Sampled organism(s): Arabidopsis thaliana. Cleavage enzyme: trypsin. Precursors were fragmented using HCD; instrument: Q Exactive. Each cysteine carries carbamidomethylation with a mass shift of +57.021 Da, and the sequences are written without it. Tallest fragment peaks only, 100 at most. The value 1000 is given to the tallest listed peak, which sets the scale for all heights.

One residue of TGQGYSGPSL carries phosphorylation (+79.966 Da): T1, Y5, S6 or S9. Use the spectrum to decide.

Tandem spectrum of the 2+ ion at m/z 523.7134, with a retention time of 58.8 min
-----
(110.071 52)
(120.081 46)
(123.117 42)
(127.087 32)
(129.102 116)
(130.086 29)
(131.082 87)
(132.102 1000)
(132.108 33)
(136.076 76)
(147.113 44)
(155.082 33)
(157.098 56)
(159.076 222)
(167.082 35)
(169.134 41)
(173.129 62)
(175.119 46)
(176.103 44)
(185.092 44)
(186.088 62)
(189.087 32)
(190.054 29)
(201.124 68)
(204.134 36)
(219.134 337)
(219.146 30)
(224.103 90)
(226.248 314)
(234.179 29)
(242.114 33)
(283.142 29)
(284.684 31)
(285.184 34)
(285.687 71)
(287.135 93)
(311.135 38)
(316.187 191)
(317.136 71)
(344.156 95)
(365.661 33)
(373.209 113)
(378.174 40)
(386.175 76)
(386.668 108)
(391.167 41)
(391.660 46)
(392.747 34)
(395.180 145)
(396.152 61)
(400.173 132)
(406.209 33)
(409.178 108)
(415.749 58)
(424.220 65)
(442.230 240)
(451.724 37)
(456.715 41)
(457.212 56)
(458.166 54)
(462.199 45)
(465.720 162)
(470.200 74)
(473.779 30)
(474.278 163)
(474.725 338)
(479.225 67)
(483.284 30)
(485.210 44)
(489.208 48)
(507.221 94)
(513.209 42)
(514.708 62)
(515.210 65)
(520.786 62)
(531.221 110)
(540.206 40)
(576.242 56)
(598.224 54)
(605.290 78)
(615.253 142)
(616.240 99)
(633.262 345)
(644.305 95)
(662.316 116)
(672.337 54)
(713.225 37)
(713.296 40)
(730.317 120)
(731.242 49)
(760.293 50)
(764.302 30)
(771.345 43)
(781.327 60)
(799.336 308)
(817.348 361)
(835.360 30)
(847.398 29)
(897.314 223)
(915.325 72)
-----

Modification at S6 explains b5 at 507.221 and y5 at 540.206; modification at Y5 does not. On the basis of y2 at 219.134, y3 at 316.187 and y4 at 373.209, the site that fits is S6, not S9. On the basis of b2 at 159.076, b4 at 344.156 and b5 at 507.221, the site that fits is S6, not T1. The modification is located at S6, i.e. TGQGYS[+79.9663]GPSL.

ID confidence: almost certain, 99%
Identified fragments: y1 (132.10), y2 (219.13), y3 (316.19), y4 (373.21), y5 (540.21), y7 (760.29), b2 (159.08), b3 (287.14), b4 (344.16), b5 (507.22), b7 (731.24), b9 (915.33), y2-18 (201.12), y5-98 (442.23), y6-98 (605.29), y7-98 (662.32), y9-98 (847.40), b5-18 (489.21), b6-98 (576.24), b7-98 (633.26), b7-18 (713.23), b8-98 (730.32), b9-98 (817.35), b9-18 (897.31), a2 (131.08), a5 (479.23), p-98^2+ (474.73), p-18^2+ (514.71), internal GP-28 (127.09), internal GP (155.08), internal PS-28 (157.10), internal PS-18 (167.08), internal PS (185.09), internal GQ (186.09), internal GPS-18 (224.10), internal GPS (242.11), imm. Y (136.08), p-18^2+ 13C (515.21)